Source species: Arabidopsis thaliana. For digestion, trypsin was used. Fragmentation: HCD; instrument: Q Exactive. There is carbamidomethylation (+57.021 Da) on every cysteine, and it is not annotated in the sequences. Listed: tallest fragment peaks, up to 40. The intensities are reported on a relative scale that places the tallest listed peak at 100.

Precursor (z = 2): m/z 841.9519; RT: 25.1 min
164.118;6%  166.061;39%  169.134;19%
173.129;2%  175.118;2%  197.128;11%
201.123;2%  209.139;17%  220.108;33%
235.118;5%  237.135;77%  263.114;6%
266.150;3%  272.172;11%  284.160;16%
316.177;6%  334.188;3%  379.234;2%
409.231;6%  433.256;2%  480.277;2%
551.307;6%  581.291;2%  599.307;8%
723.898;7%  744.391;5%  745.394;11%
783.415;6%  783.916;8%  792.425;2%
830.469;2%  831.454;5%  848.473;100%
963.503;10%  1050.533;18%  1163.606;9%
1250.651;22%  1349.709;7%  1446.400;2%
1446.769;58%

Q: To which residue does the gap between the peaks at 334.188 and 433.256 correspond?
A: The gap amounts to 99.068; the matching residue is valine (V) at residue mass 99.068.

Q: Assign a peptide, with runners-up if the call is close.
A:
- VHPVSLSDPTVAAHPR [very high]

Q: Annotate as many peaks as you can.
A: 169.134 is int(PV-CO) | 173.129 is int(SL-CO) | 175.118 is y1 | 197.128 is int(PV) | 201.123 is int(SL) | 209.139 is a2 | 235.118 is int(HP) | 237.135 is b2 | 266.150 is int(PVS-H2O) | 272.172 is y2 | 284.160 is int(PVS) | 316.177 is b3-H2O | 334.188 is b3 | 409.231 is y3 | 433.256 is b4 | 551.307 is y5 | 599.307 is int(PVSLSD) | 783.415 is y15-H2O++ | 783.916 is y15-H2O++ M+1 | 792.425 is y15++ | 830.469 is y8-H2O | 831.454 is y8-NH3 | 848.473 is y8 | 963.503 is y9 | 1050.533 is y10 | 1250.651 is y12 | 1349.709 is y13 | 1446.769 is y14

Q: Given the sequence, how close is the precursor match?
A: Calculation gives m/z 841.9523, hence an error of -0.4 ppm.

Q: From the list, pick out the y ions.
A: y1, y2, y3, y5, y8, y9, y10, y12, y13, y14 and y15.

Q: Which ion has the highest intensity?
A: m/z 848.473 = y8; the last 8 residues (PTVAAHPR), charge 1+.

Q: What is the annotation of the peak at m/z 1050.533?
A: The peak at m/z 1050.533 is assigned to y10, which represents the last 10 residues (SDPTVAAHPR), charge 1+.